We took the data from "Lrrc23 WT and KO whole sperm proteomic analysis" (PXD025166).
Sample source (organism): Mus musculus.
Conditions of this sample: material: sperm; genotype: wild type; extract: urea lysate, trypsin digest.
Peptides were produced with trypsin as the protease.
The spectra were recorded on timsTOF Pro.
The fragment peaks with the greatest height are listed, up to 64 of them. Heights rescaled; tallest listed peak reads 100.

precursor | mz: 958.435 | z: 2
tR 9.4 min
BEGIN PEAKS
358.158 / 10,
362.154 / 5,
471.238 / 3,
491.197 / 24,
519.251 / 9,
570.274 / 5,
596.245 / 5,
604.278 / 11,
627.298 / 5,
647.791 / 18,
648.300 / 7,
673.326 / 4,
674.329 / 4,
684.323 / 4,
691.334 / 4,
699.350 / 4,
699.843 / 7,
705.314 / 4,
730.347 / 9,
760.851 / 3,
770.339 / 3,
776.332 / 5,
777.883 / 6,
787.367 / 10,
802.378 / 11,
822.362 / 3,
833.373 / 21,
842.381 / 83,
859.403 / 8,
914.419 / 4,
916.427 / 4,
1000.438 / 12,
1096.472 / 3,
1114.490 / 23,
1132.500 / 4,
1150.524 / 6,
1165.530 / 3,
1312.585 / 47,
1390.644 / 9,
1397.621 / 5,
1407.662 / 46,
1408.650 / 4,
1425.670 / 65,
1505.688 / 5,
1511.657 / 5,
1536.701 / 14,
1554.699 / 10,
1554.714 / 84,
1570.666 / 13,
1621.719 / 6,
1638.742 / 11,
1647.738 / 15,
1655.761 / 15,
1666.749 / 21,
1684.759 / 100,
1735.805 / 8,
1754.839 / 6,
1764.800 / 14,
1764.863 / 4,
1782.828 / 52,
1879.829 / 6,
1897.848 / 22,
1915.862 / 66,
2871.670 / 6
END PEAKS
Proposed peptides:
1. LYQGGPGGGGS(-18.01)SGGPTIEEVD, probability 45%
2. LYQGGPGGGGSS(-18.01)GGPTIEEVD, probability 45%
From protein: Heat shock-related 70 kDa protein 2 (Hspa2, P17156); Protein's organism: Mus musculus
Fragment matches for the leading candidate: 358.16 (internal EEV) | 362.15 (y3) | 491.20 (y4) | 519.25 (b5) | 570.27 (internal PTIEE) | 604.28 (y5) | 673.33 (b7) | 730.35 (b8) | 770.34 (b9-NH3) | 787.37 (b9) | 802.38 (y7) | 859.40 (y8) | 916.43 (y9) | 1000.44 (b12) | 1096.47 (b14-H2O) | 1114.49 (b14) | 1312.59 (b16) | 1397.62 (y16) | 1407.66 (b17-H2O) | 1408.65 (b17-NH3) | 1425.67 (b17) | 1511.66 (y18) | 1536.70 (b18-H2O) | 1554.71 (b18) | 1621.72 (y19-H2O) | 1666.75 (b19-NH3) | 1764.80 (b20-H2O) | 1782.83 (b20) | 1915.86 (prec)